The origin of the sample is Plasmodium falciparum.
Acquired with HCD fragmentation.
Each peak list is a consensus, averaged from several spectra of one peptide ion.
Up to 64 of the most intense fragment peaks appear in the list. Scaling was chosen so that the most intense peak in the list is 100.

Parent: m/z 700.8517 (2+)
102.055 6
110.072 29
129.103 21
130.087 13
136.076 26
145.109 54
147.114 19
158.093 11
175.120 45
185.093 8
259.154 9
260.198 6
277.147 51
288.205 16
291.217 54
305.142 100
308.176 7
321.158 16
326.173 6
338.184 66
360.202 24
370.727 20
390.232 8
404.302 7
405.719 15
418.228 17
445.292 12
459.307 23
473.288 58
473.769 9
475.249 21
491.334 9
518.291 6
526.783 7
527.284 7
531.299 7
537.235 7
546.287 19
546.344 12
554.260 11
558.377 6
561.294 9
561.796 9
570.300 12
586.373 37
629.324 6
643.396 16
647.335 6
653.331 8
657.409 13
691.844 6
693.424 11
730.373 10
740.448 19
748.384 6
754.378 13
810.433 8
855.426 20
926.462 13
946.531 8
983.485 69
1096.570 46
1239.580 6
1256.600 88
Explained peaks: 305.142 = b1, 983.485 = y9, 338.184 = y2, 145.109 = intact tag, 277.147 = a1, 1096.570 = y10, 175.120 = y1, 136.076 = imm. Y, 475.249 = b3, 855.426 = y7, 546.287 = b4, 418.228 = b2, 321.158 = y2-NH3, 926.462 = y8, 754.378 = y6, 554.260 = y4, 158.093 = y1-NH3, 730.373 = b6-H2O, 390.232 = a2, 653.331 = y5, 537.235 = y4-NH3, 748.384 = b6, 629.324 = b5-H2O, 647.335 = b5, 691.844 = prec-H2O²⁺, 518.291 = a4, 102.055 = imm. E
Peptide: [iTRAQ4plex]-C[Carbamidomethyl]IGATTVSEYR [high, 99%]
Share of listed intensity explained: 51%
Backbone bonds with an ion: 9 of 10